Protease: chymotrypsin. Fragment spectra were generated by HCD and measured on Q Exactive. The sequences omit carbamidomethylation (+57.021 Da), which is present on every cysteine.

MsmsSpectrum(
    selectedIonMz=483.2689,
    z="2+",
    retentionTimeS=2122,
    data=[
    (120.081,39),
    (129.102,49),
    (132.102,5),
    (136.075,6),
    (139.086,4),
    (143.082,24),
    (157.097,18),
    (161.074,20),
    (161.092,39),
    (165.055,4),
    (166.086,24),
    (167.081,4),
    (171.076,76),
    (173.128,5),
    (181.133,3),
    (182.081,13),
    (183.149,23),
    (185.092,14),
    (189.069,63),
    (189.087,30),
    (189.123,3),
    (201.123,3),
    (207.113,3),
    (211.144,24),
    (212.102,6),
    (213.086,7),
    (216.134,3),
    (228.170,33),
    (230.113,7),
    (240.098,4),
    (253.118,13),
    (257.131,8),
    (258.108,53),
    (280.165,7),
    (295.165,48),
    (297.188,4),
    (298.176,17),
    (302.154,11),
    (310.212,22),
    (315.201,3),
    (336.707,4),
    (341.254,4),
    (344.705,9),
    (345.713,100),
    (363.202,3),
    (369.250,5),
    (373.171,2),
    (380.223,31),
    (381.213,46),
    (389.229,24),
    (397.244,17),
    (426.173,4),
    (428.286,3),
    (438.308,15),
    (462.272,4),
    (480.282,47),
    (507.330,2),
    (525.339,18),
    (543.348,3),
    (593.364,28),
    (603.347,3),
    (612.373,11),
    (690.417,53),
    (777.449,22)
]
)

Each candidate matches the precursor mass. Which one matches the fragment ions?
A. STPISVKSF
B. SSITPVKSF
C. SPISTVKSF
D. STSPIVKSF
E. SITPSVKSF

Answer: D
Matched b and y ions stand at 7 for A, 4 for B, 6 for C, 12 for D and 5 for E.

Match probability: 0.99
Interpreted peaks: 120.081: immonium F | 157.097: internal SP-28 | 161.092: a2 | 166.086: y1 | 167.081: internal SP-18 | 171.076: b2-18 | 183.149: internal PI-28 | 185.092: internal SP | 189.087: b2 | 211.144: internal PI | 216.134: internal KS | 228.170: internal VK | 253.118: y2 | 258.108: b3-18 | 280.165: internal SPI-18 | 297.188: y5^2+ | 298.176: internal SPI | 310.212: internal PIV | 315.201: internal VKS | 336.707: y6-18^2+ | 341.254: internal IVK | 345.713: y6^2+ | 363.202: y3-18 | 373.171: b4 | 380.223: y7-18^2+ | 381.213: y3 | 389.229: y7^2+ | 397.244: internal SPIV | 428.286: internal IVKS | 438.308: internal PIVK | 462.272: y4-18 | 480.282: y4 | 525.339: internal PIVKS | 593.364: y5 | 690.417: y6 | 777.449: y7